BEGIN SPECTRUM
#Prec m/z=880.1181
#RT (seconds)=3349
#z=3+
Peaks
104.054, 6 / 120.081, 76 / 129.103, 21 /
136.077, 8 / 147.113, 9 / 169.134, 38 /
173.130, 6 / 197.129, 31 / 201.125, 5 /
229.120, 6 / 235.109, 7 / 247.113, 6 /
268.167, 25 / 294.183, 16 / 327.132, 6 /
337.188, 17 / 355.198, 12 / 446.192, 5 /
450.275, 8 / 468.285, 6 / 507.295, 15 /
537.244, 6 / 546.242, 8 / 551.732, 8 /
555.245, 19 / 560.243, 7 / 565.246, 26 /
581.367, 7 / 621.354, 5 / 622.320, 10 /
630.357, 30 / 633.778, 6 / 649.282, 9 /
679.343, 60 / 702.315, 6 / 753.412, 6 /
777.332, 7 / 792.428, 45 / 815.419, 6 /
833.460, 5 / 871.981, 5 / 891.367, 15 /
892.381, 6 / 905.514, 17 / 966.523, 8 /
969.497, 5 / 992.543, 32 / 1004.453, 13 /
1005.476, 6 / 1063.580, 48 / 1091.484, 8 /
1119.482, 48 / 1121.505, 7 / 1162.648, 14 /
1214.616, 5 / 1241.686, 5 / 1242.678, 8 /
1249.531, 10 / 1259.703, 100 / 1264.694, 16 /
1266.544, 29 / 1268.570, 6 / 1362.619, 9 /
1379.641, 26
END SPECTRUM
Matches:
- M[+15.9949]VGFNPDNIDFIPVASLLGDNVFK - 0.99
PTMs: oxidation on M1; Formula: C121H184N28O36S; Matched intensity: 80%; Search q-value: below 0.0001; Protein's organism: Methanococcus maripaludis; Stretches of unproven order: M1-V2, G3-N5, P6-D7
Explained peaks: immonium M (104.054); immonium F (120.081); y1-H2O (129.103); y1 (147.113); SL-CO internal (173.130); y3(2+) (197.129); SL internal (201.125); ID internal (229.120); b2 (247.113); PVA internal (268.167); y2 (294.183); NPD internal (327.132); PVAS internal (355.198); PVASL internal (468.285); y4 (507.295); PDNID internal (555.245); b5 (565.246); PVASLL internal (581.367); y12-H2O(2+) (621.354); y5 (622.320); y12(2+) (630.357); y6 (679.343); PDNIDF internal (702.315); b7 (777.332); y7 (792.428); b8 (891.367); y8 (905.514); y9 (992.543); b9 (1004.453); y10 (1063.580); a10 (1091.484); b10 (1119.482); y11 (1162.648); y12-H2O (1241.686); y12-NH3 (1242.678); b11-NH3 (1249.531); y12 (1259.703); b11 (1266.544); b12-NH3 (1362.619); b12 (1379.641)

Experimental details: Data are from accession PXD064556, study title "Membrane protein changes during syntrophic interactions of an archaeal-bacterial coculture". The study's record names Nitratidesulfovibrio vulgaris str. Hildenborough and Methanococcus maripaludis S2. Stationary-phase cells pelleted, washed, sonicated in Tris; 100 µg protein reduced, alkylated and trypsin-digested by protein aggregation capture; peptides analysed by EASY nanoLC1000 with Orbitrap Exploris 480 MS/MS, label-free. Experimental condition: material: whole cells; medium: CCMA medium, anaerobic, 37 °C; time: stationary phase. Digestion enzyme: trypsin. The instrument in this experiment was Orbitrap Exploris 480; ions were fragmented by HCD.